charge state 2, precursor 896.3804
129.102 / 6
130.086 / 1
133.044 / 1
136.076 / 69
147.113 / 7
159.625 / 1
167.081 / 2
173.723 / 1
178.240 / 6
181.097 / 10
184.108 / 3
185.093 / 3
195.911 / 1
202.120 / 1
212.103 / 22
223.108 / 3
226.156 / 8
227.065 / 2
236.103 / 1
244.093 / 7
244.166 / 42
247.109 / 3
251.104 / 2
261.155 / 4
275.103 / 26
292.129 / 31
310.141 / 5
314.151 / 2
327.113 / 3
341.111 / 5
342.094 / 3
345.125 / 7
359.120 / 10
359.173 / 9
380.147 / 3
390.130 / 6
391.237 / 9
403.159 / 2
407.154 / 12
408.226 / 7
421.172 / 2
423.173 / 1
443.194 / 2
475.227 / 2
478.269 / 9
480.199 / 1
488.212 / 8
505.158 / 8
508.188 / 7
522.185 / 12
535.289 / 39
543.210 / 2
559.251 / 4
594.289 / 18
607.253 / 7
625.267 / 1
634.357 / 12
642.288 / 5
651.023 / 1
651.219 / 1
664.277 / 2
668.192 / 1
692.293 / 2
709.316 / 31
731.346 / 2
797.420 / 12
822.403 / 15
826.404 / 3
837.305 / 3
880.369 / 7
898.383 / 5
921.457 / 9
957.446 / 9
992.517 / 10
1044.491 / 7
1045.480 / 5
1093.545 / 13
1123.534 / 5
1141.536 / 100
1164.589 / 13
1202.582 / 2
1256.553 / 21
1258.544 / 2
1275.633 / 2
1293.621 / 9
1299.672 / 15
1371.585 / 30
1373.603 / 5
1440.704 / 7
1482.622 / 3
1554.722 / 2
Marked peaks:
ion	m/z
y(1) +K	147.113
y(2) +P	244.166
y(3) +F	391.237
y(4) +S	478.269
y(5) +G	535.289
y(6) +V	634.357
y(7) +Y	797.420
y(8) +C(+57.02)	957.446
y(9) +S	1044.491
y(10) +P	1141.536
y(11) +D	1256.553
y(12) +D	1371.585
b(3) +(+42.01)-SYQ	421.172
b(5) +DD	651.219
y(1)-18	129.102
y(1)-17	130.086
y(2)-18	226.156
y(10)-18	1123.534
y(13)-17	1482.622
b(2)-18	275.103
b(3)-18	403.159
internal PS-18	167.081
internal PS	185.093
internal QD	244.093
internal YQ	292.129
internal PSC(+57.02)-18	327.113
internal PSC(+57.02)	345.125
internal QDD	359.120
internal YQD	407.154
internal C(+57.02)YV	423.173
internal PSC(+57.02)Y	508.188
internal YQDD	522.185
internal PSC(+57.02)YV	607.253
internal PSC(+57.02)YVG	664.277
immonium C(cam)	133.044
immonium Y	136.076
Proposed peptide: (+42.01)-SYQDDPSC(+57.02)YVGSFPK
Confidence in the match: very high
Modifications: acetylation on the N-terminus and carbamidomethylation on C8
Chemical formula: C79H110N18O28S
Calculated monoisotopic mass: 1790.7458 Da
Mass error: +0.3 ppm
Share of listed intensity explained: 62%
Order not fixed by the main ion series: S1-Q3

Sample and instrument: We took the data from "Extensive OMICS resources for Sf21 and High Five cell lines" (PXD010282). The study's record names Spodoptera frugiperda and Trichoplusia ni. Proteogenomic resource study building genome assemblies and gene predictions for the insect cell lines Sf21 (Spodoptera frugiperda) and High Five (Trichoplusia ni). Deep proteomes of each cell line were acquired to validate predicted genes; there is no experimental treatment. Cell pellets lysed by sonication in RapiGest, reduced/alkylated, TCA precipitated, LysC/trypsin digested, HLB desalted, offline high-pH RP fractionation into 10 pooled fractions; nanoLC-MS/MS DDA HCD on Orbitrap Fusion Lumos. Experimental condition: strain: High Five; material: cells; extract: tryptic peptides, high pH reversed-phase prefractionated; method: MaxQuant Andromeda peak list, HCD FTMS. The proteins were cleaved with trypsin. Multiply charged fragments may be listed at their singly charged m/z, since the data were charge-deconvoluted.